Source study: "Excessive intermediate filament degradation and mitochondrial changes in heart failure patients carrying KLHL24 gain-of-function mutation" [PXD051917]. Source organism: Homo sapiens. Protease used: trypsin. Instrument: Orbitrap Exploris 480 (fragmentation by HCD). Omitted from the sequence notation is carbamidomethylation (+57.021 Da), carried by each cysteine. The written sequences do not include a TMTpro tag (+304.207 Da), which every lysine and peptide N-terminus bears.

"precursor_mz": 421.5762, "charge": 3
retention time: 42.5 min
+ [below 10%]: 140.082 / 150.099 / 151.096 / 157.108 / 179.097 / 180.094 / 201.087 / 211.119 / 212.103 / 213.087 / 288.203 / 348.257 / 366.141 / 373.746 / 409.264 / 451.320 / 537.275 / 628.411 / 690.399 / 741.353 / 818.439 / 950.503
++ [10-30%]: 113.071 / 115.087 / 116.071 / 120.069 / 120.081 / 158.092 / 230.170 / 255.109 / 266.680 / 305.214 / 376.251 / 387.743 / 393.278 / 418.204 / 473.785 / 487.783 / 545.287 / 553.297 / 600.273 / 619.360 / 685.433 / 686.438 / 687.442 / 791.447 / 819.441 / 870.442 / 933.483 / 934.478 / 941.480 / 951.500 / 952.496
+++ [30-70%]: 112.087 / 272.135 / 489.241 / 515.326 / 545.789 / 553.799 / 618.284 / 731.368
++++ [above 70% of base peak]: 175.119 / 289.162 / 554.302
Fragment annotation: y1 (175.119); y2 (289.162); y3 (418.204); y4 (489.241); y5 (618.284); y6 (731.368); b1 (376.251); b2^2 (266.680); b4^2 (387.743); b6^2 (487.783); y1-H2O (157.108); y1-NH3 (158.092); y2-NH3 (272.135); y5-H2O (600.273); y7-NH3 (870.442); b2-NH3 (515.326); b3-NH3 (628.411); a1 (348.257); internal EA (201.087); immonium R-NH3 (112.087); tag ion (305.214)
Putative IDs:
* ARIEAENR - confident, 99%
Mods: only the fixed ones
Molecular formula: C46[13C]7H92N16[15N]2O17
Calculated monoisotopic mass: 1261.7063 Da
Bonds covered: 7 of 7
Taxon: Homo sapiens
Neutral mass: 1261.707 Da